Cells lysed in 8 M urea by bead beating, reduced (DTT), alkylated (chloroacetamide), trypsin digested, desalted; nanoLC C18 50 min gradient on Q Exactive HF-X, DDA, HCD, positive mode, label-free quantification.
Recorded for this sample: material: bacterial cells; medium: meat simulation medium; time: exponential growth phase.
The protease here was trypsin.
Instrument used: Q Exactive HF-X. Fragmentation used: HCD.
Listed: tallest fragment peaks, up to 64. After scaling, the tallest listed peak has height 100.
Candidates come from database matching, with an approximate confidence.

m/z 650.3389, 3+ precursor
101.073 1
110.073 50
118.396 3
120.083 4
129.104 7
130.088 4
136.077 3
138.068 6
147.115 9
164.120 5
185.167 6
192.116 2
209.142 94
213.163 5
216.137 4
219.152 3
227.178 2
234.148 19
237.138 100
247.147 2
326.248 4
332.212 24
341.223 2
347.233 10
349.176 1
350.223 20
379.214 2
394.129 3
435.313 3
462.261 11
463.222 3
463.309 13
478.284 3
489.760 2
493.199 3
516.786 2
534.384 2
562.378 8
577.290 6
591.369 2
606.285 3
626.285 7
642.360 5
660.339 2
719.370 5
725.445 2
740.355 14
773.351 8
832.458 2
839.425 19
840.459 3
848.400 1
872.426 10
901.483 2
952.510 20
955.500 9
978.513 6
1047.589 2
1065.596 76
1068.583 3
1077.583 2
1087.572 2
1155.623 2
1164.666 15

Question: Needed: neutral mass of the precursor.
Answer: 1947.995 Da. Working: subtract the proton mass 1.00728 from the m/z, then multiply by 3.

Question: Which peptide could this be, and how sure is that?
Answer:
1. LQHVLTDNGVVFYNDSK, near certain

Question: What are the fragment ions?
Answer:
  101.073 immonium Q
  110.073 immonium H
  120.083 immonium F
  129.104 y1-H2O
  130.088 y1-NH3
  136.077 immonium Y
  147.115 y1
  216.137 y2-H2O
  234.148 y2
  349.176 y3
  350.223 HVL internal
  379.214 b3
  463.222 y4
  478.284 b4
  489.760 b9++
  591.369 b5
  626.285 y5
  773.351 y6
  872.426 y7
  978.513 b9
  1077.583 b10

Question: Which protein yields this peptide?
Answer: UDP-N-acetylmuramoylalanine--D-glutamate ligase (murD, A0ABP2AZR2, Leuconostoc gasicomitatum), residues 313 to 329.